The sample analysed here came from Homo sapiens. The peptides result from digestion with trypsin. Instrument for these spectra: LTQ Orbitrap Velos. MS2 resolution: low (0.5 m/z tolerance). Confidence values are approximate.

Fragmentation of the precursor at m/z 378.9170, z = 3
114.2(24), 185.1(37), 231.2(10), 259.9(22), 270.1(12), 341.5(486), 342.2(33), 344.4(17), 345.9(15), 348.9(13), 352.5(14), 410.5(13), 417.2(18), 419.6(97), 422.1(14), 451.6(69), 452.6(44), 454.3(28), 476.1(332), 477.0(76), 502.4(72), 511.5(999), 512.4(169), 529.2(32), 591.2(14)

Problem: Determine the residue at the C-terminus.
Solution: Lysine, written K.

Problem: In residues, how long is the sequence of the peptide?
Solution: The peptide is 11 residues long.

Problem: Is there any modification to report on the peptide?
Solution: No, none.

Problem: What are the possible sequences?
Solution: LAGVLVKHGIK
Posterior probability: 99%

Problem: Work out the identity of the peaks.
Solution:
- 511.5: y10++
- 476.1: y9++
- 502.4: y10-H2O++
- 185.1: b2

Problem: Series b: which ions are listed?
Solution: b2.

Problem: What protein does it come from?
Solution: Acyl-CoA synthetase short-chain family member 3, mitochondrial (ACSS3, Q9H6R3), residues 156 to 166.

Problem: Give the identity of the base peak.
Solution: Ion y10++ is the peak at m/z 511.5: the last 10 residues (AGVLVKHGIK), charge 2+.

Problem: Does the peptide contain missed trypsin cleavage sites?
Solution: The missed-cleavage count is 1, with no cut after K7.